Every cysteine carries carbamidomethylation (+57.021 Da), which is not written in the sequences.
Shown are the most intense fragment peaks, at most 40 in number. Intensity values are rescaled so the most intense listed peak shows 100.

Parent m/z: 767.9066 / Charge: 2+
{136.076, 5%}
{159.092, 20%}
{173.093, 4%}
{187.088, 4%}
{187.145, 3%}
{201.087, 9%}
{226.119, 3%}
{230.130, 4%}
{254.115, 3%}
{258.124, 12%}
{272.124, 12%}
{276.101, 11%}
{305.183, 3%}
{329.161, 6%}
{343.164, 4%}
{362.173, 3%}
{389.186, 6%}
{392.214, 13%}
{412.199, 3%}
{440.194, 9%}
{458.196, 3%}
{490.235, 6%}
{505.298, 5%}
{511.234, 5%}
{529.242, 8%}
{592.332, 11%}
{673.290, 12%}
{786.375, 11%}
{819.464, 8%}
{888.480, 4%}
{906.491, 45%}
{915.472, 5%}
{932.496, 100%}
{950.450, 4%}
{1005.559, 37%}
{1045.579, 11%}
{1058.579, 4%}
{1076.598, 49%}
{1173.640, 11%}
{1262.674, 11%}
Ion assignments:
y3 305.183
y4 392.214
y5 505.298
y6 592.332
y8 819.464
y9 906.491
y10 1005.559
y11 1076.598
y12 1262.674
b2 201.087
b3 272.124
b5 529.242
y9-H2O 888.480
y11-H2O 1058.579
b3-H2O 254.115
b4-H2O 440.194
b5-H2O 511.234
a2 173.093
int AW-CO 230.130
int AW 258.124
int AAW 329.161
Imm-W 159.092
Hits: {"EAAWAVSNLSISGTK picked at isotope +1": "90%"}
Modifications: none
Molecular formula: C67H108N18O23
Calculated monoisotopic mass: 1532.7835 Da
Bond coverage: 10 of 14
Observed mass: 1533.799 Da (M+1 peak)

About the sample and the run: The study covers Spodoptera frugiperda and Trichoplusia ni. Experimental condition: strain: High Five; material: cells; extract: tryptic peptides, high pH reversed-phase prefractionated; method: MaxQuant Andromeda peak list, HCD FTMS. The digestion used trypsin. Fragment peaks have been charge-reduced to 1+ wherever their charge could be determined.